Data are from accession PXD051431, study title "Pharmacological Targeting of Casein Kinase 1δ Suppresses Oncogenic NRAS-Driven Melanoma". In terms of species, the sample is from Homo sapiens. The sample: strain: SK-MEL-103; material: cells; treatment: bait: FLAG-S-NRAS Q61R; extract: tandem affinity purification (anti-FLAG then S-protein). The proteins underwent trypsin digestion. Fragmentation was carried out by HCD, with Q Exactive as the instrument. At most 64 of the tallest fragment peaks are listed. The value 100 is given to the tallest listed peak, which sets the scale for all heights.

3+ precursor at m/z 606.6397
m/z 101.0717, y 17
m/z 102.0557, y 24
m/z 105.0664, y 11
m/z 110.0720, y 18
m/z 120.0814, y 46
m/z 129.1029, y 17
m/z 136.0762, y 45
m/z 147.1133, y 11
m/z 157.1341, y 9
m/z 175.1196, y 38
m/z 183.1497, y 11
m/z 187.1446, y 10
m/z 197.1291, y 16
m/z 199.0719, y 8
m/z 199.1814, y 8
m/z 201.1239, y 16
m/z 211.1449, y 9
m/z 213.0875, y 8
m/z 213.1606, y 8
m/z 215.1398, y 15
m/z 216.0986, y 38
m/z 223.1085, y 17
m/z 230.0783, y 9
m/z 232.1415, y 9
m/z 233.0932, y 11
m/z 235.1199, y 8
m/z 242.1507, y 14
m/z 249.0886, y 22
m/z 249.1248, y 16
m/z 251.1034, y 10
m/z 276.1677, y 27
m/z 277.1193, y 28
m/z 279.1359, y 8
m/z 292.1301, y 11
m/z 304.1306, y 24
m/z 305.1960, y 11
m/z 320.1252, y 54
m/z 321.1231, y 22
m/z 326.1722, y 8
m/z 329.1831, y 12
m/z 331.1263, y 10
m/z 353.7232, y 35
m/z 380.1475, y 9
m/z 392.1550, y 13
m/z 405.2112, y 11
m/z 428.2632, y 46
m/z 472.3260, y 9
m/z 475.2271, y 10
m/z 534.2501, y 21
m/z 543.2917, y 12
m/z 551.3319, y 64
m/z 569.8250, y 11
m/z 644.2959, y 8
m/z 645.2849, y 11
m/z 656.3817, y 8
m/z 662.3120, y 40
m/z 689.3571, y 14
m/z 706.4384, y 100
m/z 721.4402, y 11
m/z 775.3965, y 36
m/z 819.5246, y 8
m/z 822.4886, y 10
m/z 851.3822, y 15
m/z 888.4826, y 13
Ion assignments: y1 +R at 175.1196, y2 +T at 276.1677, y3 +E at 405.2112, y4 +E at 534.2501, y5 +Q at 662.3120, y6 +L at 775.3965, y7 +L at 888.4826, b2 +SQ at 216.0986, b3 +L at 329.1831, y5-H2O at 644.2959, y5-NH3 at 645.2849, b2-NH3 at 199.0719, imm Q at 101.0717, imm E at 102.0557
Ranking:
1. SQLQDTQELLQEETR, confident
Calculated mass: 1816.8803 Da
Precursor error: +9.3 ppm
Explained intensity: 25%
Bonds covered: 9 of 14
Stretches of unproven order: S1-Q2, Q4-E8